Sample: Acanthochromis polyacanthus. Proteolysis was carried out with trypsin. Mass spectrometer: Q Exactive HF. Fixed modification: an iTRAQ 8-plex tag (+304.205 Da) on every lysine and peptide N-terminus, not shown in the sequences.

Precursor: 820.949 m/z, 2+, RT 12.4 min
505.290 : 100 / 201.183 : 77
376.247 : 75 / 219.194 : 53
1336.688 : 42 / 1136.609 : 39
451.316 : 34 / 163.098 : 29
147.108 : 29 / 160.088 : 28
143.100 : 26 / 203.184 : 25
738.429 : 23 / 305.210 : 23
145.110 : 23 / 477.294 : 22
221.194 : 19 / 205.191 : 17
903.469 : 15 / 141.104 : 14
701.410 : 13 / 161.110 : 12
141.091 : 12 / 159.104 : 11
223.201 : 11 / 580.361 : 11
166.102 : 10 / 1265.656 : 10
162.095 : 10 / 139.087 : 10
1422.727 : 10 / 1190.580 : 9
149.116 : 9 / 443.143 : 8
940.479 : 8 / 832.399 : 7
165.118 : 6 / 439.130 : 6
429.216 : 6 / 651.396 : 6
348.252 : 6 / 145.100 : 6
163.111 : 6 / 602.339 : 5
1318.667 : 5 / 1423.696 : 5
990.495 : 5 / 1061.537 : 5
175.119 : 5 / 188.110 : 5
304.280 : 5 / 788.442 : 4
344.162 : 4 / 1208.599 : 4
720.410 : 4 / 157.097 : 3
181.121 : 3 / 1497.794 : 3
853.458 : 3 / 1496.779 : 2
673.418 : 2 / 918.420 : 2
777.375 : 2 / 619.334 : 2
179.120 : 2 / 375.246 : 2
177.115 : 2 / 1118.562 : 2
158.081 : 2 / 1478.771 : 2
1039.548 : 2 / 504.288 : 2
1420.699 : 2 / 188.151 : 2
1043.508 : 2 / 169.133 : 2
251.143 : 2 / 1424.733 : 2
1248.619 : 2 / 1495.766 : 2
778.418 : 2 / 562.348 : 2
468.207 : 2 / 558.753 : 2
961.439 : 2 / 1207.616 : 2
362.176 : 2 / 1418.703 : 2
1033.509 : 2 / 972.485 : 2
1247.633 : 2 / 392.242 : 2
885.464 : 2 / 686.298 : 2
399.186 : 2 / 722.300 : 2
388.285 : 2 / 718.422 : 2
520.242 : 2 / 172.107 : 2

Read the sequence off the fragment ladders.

The precursor appears at m/z 820.949 with charge 2+; its neutral mass is 1639.883 Da.

From a start of water plus a proton (19.018), the y ions read from the C-terminal end:
y1 451.316: +432.298 = K(+304.21)
y2 580.361: +129.045 = E
y3 651.396: +71.035 = A
y4 738.429: +87.033 = S
y5 853.458: +115.029 = D
y6 940.479: +87.021 = S
y7 1039.548: +99.069 = V
y8 1136.609: +97.061 = P
y9 1265.656: +129.047 = E
From the last y ion up to MH+: 375.23 = A with the terminal +304.21

b fragments, read from the N-terminus, starting with one proton (1.007):
b1 376.247: +375.240 = A with the terminal +304.21
b2 505.290: +129.043 = E
b3 602.339: +97.049 = P
b4 701.410: +99.071 = V
b5 788.442: +87.032 = S
b6 903.469: +115.027 = D
b7 990.495: +87.026 = S
b8 1061.537: +71.042 = A
b9 1190.580: +129.043 = E
How far from the last b ion to MH+ minus water? 432.30 = K(+304.21)

Match = AEPVSDSAEK, mass (calc.) = 1639.888 Da.

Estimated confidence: 99%
Annotation: 305.210 = intact tag, 348.252 = a1, 376.247 = b1, 399.186 = internal PVSD, 451.316 = y1, 477.294 = a2, 505.290 = b2, 562.348 = y2-H2O, 580.361 = y2, 602.339 = b3, 651.396 = y3, 673.418 = a4, 701.410 = b4, 720.410 = y4-H2O, 738.429 = y4, 788.442 = b5, 853.458 = y5, 885.464 = b6-H2O, 903.469 = b6, 940.479 = y6, 972.485 = b7-H2O, 990.495 = b7, 1039.548 = y7, 1061.537 = b8, 1136.609 = y8, 1190.580 = b9, 1247.633 = y9-H2O, 1248.619 = y9-NH3, 1265.656 = y9